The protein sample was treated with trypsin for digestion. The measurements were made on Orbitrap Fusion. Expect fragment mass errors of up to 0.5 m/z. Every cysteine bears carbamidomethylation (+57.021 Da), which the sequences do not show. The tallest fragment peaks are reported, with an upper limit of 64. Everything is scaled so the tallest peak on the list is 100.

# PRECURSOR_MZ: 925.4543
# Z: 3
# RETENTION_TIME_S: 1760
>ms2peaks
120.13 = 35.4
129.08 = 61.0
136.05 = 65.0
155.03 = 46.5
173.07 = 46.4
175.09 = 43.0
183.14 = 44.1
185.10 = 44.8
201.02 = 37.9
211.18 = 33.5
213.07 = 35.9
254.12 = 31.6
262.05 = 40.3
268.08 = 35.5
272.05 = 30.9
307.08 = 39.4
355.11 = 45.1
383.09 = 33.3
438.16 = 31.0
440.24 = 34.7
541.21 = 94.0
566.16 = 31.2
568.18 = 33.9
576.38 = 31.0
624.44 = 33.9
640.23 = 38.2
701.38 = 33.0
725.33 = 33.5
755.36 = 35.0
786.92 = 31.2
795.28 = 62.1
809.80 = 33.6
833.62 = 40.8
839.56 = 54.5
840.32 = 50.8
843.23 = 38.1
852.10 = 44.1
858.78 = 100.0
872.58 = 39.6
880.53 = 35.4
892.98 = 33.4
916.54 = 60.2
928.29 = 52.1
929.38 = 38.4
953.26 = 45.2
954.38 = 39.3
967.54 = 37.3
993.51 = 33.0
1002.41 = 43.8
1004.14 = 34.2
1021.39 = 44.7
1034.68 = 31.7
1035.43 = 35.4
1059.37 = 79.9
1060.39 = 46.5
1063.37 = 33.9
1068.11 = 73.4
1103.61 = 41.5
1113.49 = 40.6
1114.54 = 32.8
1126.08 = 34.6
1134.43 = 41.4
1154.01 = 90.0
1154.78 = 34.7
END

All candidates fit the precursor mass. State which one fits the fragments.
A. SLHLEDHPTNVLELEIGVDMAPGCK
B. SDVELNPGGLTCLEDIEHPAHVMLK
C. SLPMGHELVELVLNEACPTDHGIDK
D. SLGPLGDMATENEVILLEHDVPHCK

D: SLGPLGDMATENEVILLEHDVPHCK. Compare the matched b and y ions: 4 for A, 4 for B, 4 for C and 16 for D.

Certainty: 99%
Ion assignments:
  541.21 y4
  1154.01 y20²⁺
  1068.11 y18²⁺ or b20²⁺
  795.28 y13²⁺
  129.08 y1-H2O
  916.54 y15²⁺
  173.07 a2
  355.11 b4
  1021.39 y8
  852.10 y14²⁺
  1002.41 y17²⁺
  1134.43 y9
  307.08 y2
  640.23 y5 or b7
  201.02 b2
  755.36 y6